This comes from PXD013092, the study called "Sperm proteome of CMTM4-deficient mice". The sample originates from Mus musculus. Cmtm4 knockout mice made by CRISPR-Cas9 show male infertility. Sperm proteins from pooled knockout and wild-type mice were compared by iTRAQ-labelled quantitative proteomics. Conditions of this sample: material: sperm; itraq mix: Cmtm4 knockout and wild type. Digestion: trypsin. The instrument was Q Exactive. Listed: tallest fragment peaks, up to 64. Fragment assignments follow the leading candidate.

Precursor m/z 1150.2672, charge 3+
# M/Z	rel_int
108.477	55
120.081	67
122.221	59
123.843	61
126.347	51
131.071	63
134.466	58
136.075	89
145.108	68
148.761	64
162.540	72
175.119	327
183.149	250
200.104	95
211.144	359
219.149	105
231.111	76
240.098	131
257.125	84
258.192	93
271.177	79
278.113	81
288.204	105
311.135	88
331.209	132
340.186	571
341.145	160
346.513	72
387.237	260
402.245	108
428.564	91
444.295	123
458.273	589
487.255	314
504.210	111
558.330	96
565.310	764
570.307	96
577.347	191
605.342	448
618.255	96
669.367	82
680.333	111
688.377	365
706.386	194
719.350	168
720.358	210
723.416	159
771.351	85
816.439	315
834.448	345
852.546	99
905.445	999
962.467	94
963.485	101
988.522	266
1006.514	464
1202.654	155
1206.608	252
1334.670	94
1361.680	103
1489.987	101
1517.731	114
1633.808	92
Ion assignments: 905.445 -> y7, 565.310 -> y4, 458.273 -> b3, 340.186 -> int PLE, 605.342 -> b4, 688.377 -> b5-H2O, 211.144 -> int PL, 834.448 -> b6, 175.119 -> y1, 816.439 -> b6-H2O, 487.255 -> int PLEF, 988.522 -> b8-H2O, 387.237 -> b2, 1206.608 -> y10, 183.149 -> int PL-CO, 706.386 -> b5, 577.347 -> a4, 341.145 -> int PQD, 1202.654 -> b10, 504.210 -> int PQDY, 680.333 -> y5, 402.245 -> y3, 288.204 -> y2, 618.255 -> int PQDYN, 200.104 -> int QA, 1334.670 -> y11, 258.192 -> b1, 136.075 -> Y immonium, 257.125 -> int QQ, 278.113 -> int YN, 271.177 -> y2-NH3, 145.108 -> cleaved tag, 120.081 -> F immonium
Proposed peptide: (itraq4)-LEAFTQATPVPLEFVQQAQSLTPQDYNLR
Match probability: 99%
Mods: an iTRAQ 4-plex tag on the N-terminus; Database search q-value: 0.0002; Observed mass: 3447.780 Da